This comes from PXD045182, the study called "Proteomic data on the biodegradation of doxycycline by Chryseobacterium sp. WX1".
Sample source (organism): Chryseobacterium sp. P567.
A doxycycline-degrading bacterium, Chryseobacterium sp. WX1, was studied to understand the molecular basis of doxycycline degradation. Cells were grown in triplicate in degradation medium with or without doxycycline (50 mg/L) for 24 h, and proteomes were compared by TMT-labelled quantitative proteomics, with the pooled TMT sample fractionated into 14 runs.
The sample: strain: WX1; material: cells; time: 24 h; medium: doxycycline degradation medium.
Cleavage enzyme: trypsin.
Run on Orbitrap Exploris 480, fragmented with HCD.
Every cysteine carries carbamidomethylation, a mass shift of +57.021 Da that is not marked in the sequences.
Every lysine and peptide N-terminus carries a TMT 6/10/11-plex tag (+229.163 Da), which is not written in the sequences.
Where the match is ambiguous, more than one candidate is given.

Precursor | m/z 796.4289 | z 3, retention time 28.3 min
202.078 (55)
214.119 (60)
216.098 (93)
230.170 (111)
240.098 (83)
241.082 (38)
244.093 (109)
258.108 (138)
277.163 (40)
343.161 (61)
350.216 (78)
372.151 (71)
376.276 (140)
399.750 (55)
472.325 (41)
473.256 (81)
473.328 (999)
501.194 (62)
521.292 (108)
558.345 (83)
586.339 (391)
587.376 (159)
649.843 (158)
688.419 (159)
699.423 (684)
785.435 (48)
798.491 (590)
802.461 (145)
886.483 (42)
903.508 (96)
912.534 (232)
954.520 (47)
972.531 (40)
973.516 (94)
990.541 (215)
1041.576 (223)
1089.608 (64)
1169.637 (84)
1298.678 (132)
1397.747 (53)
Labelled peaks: {"y1 +K": 376.276, "y2 +P": 473.328, "y3 +N": 587.376, "y4 +T": 688.419, "y5 +N": 802.461, "y6 +T": 903.508, "y7 +S": 990.541, "y8 +V": 1089.608, "b2 +EN": 473.256, "b3 +I": 586.339, "b4 +I": 699.423, "b5 +V": 798.491, "b6 +N": 912.534, "b7 +E": 1041.576, "b8 +Q": 1169.637, "b9 +E": 1298.678, "b10 +V": 1397.747, "y5-NH3": 785.435, "y6-NH3": 886.483, "y7-H2O": 972.531, "y7-NH3": 973.516, "a3": 558.345, "internal VN": 214.119, "internal TN": 216.098, "internal EQ-H2O": 240.098, "internal NE": 244.093, "internal EQ": 258.108, "internal VNE": 343.161, "internal NEQ": 372.151, "internal NEQE": 501.194, "tag ion": 230.170}
Peptide call: ENIIVNEQEVSTNTNPK
Match confidence: 99%
Modified residues: only the fixed ones
Formula: C96[13C]8H173N25[15N]2O36
Error: -4.1 ppm
Intensity explained: 90%
Backbone bonds with an ion: 15 of 16
Measured neutral mass: 2386.265 Da
Residues whose order the peaks leave open: E1-N2